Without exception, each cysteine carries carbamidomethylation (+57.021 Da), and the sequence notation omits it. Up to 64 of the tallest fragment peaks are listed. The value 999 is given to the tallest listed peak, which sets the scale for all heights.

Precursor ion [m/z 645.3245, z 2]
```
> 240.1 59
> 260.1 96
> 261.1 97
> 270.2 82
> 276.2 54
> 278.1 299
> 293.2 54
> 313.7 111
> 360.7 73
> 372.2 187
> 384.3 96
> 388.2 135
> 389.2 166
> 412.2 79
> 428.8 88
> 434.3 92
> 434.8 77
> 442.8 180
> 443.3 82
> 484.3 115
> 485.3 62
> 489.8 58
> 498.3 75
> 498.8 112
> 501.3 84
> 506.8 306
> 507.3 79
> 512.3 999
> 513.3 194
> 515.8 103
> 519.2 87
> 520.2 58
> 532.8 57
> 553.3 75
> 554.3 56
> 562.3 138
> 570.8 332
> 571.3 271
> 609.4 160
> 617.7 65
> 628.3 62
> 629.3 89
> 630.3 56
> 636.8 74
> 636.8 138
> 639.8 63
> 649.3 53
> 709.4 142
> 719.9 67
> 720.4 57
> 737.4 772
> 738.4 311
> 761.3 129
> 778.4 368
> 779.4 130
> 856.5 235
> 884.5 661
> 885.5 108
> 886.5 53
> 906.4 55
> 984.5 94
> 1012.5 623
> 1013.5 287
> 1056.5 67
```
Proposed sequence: LRNQPQFQQM [firm]
Theoretical neutral mass: 1288.6346 Da; Share of listed intensity explained: 71%; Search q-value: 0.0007; Protein's organism: Homo sapiens; Measured neutral mass: 1288.634 Da; Order taken from the database: L1-R2
Peak identities:
```
> 240.1 59 "unknown"
> 260.1 96 "y2-H2O+"
> 261.1 97 "y2-NH3+"
> 270.2 82 "b2+"
> 276.2 54 "unknown"
> 278.1 299 "y2+"
> 293.2 54 "unknown"
> 313.7 111 "unknown"
> 360.7 73 "unknown"
> 372.2 187 "unknown"
> 384.3 96 "b3+"
> 388.2 135 "y3-H2O+"
> 389.2 166 "y3-NH3+"
> 412.2 79 "unknown"
> 428.8 88 "unknown"
> 434.3 92 "unknown"
> 434.8 77 "unknown"
> 442.8 180 "b7++"
> 443.3 82 "unknown"
> 484.3 115 "a4+"
> 485.3 62 "unknown"
> 489.8 58 "unknown"
> 498.3 75 "unknown"
> 498.8 112 "unknown"
> 501.3 84 "unknown"
> 506.8 306 "b8++"
> 507.3 79 "unknown"
> 512.3 999 "b4+"
> 513.3 194 "b4+ M+1"
> 515.8 103 "unknown"
> 519.2 87 "unknown"
> 520.2 58 "unknown"
> 532.8 57 "unknown"
> 553.3 75 "y4+"
> 554.3 56 "unknown"
> 562.3 138 "unknown"
> 570.8 332 "b9++"
> 571.3 271 "unknown"
> 609.4 160 "b5+"
> 617.7 65 "unknown"
> 628.3 62 "unknown"
> 629.3 89 "unknown"
> 630.3 56 "unknown"
> 636.8 74 "unknown"
> 636.8 138 "unknown"
> 639.8 63 "unknown"
> 649.3 53 "unknown"
> 709.4 142 "a6+"
> 719.9 67 "unknown"
> 720.4 57 "b6-NH3+"
> 737.4 772 "b6+"
> 738.4 311 "b6+ M+1"
> 761.3 129 "y6-NH3+"
> 778.4 368 "y6+"
> 779.4 130 "y6+ M+1"
> 856.5 235 "a7+"
> 884.5 661 "b7+"
> 885.5 108 "b7+ M+1"
> 886.5 53 "unknown"
> 906.4 55 "y7+"
> 984.5 94 "a8+"
> 1012.5 623 "b8+"
> 1013.5 287 "b8+ M+1"
> 1056.5 67 "unknown"
```

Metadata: The sample was obtained from Homo sapiens. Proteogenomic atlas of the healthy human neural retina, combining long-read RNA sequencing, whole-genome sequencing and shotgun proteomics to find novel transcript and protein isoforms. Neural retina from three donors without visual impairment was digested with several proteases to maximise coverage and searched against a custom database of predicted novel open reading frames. Recorded for this sample: material: neural retina; clinical group: healthy (no visual impairment). Digestion protease: chymotrypsin. These spectra were measured on timsTOF Pro 2. Fragment masses are of low resolution, good to about 0.5 m/z.